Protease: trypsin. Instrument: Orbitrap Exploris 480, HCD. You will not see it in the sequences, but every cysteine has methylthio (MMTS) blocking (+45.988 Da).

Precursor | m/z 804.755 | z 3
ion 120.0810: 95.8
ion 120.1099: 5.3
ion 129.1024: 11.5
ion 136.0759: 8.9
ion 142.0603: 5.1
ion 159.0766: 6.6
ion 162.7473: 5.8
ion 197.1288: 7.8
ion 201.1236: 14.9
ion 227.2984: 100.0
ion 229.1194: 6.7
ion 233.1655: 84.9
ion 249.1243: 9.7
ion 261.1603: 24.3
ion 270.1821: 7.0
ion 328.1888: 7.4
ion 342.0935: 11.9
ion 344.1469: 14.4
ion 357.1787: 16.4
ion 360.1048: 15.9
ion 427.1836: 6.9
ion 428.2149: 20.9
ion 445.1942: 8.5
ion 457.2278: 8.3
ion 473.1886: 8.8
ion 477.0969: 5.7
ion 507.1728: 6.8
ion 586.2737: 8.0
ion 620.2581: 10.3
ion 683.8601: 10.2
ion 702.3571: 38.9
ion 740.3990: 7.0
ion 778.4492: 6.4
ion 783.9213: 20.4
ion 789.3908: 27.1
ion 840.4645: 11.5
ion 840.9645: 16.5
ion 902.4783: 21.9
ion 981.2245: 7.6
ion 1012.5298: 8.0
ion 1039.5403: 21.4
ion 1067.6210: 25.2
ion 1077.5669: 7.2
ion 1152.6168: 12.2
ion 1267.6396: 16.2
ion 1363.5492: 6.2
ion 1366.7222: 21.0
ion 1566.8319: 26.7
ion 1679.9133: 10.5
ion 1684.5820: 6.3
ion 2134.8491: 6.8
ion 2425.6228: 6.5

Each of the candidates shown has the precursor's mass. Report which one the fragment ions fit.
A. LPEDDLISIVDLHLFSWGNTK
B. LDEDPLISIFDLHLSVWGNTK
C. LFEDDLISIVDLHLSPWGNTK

C (LFEDDLISIVDLHLSPWGNTK). Number of matched b and y ions: 0 for A, 2 for B and 15 for C.

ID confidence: very strong, 99%
Peaks accounted for:
120.0810 immonium F
233.1655 a2
702.3571 y6
789.3908 y7
1566.8319 y14
261.1603 b2
902.4783 y8
1039.5403 y9
1366.7222 y12
783.9213 y14 2+
840.9645 y15 2+ iso1
1267.6396 y11
360.1048 internal EDD
201.1236 internal IS
344.1469 internal DDL
1152.6168 y10
342.0935 internal EDD-H2O
840.4645 y15 2+
129.1024 y1-H2O
1679.9133 y15
620.2581 b5
683.8601 y12 2+
473.1886 internal EDDL
457.2278 internal DDLI
328.1888 internal IVD
740.3990 y13 2+
507.1728 internal FEDD
229.1194 internal DL